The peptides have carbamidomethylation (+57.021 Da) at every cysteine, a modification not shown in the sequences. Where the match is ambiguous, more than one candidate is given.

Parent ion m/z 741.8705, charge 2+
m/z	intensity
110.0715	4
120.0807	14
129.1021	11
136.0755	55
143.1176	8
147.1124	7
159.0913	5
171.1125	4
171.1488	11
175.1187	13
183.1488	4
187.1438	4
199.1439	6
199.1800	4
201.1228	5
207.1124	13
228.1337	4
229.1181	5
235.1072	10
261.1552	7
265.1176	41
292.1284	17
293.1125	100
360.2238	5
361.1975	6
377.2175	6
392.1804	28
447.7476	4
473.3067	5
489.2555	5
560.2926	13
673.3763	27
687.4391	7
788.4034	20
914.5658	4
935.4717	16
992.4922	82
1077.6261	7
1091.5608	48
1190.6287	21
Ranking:
* YEVVGFDIAQWR [very high]
Modifications: none
Elemental formula: C70H99N17O19
Precursor error: -2.6 ppm
Intensity explained: 79%
Precursor neutral mass: 1481.726 Da
Order not shown by the fragments: Y1-E2
Fragment matches: y1 at 175.1187; y2 at 361.1975; y3 at 489.2555; y4 at 560.2926; y5 at 673.3763; y6 at 788.4034; y7 at 935.4717; y8 at 992.4922; y9 at 1091.5608; y10 at 1190.6287; b2 at 293.1125; b3 at 392.1804; a2 at 265.1176; int. VV-CO at 171.1488; int. VV at 199.1439; int. EV-CO at 201.1228; int. EV at 229.1181; imm(F) at 120.0807; imm(Y) at 136.0755; imm(W) at 159.0913

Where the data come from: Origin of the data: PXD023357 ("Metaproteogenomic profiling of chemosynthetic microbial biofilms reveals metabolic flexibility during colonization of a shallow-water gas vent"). Sample details: organism: microbial mat metagenome (Epsilon- and Gammaproteobacteria); material: filamentous microbial biofilm; setting: shallow-water marine gas vent, about 3 m depth; extract: total protein, Laemmli buffer and urea, in-gel trypsin digest; method: label-free nanoLC-MS/MS, C18, Q Exactive HF, data-dependent acquisition. Proteolysis: trypsin.